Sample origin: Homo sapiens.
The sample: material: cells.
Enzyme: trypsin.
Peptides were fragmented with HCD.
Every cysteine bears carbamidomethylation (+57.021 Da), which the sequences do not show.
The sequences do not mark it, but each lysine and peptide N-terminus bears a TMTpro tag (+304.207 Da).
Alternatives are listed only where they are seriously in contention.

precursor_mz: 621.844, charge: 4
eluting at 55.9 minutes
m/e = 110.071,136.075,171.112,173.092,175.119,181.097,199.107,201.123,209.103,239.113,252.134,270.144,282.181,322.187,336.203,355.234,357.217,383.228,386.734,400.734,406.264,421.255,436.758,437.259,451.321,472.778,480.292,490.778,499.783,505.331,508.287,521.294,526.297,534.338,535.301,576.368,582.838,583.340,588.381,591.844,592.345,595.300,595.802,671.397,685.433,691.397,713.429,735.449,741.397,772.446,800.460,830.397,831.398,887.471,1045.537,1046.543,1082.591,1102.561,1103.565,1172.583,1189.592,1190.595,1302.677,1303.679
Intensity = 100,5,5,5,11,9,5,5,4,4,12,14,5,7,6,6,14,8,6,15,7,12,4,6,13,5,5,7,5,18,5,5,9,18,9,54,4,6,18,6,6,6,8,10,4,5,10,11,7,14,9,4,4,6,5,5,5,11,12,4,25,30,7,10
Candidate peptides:
- TVAHSPTALISGGTDTHLVFR | 0.99
Mods: only the fixed ones | Monoisotopic mass: 2483.3457 Da | Source protein: U3 small nucleolar RNA-associated protein 4 homolog (UTP4, Q969X6) | Protein positions: 292-312 | Organism: Homo sapiens | Precursor neutral mass: 2483.347 Da | Order taken from the database: P6-T7, G13-T14
Explained peaks:
- 175.119: y1
- 322.187: y2
- 421.255: y3
- 534.338: y4
- 671.397: y5
- 336.203: y5++
- 772.446: y6
- 887.471: y7
- 1045.537: y9
- 1102.561: y10
- 1189.592: y11
- 595.300: y11++
- 1302.677: y12
- 406.264: b1
- 505.331: b2
- 576.368: b3
- 713.429: b4
- 357.217: b4++
- 800.460: b5
- 400.734: b5++
- 499.783: b7++
- 535.301: b8++
- 591.844: b9++
- 490.778: b7-H2O++
- 526.297: b8-H2O++
- 582.838: b9-H2O++
- 685.433: a4
- 171.112: int(VA)
- 173.092: int(TA)
- 181.097: int(PT-H2O)
- 199.107: int(PT)
- 201.123: int(IS)
- 209.103: int(AH)
- 239.113: int(TH)
- 252.134: int(PTA-H2O)
- 270.144: int(PTA)
- 383.228: int(PTAL)
- 583.340: int(PTALIS)
- 110.071: imm. H
- 592.345: b9++ iso1
- 595.802: y11++ iso1
- 1046.543: y9 iso1
- 1103.565: y10 iso1
- 1190.595: y11 iso1
- 1303.679: y12 iso1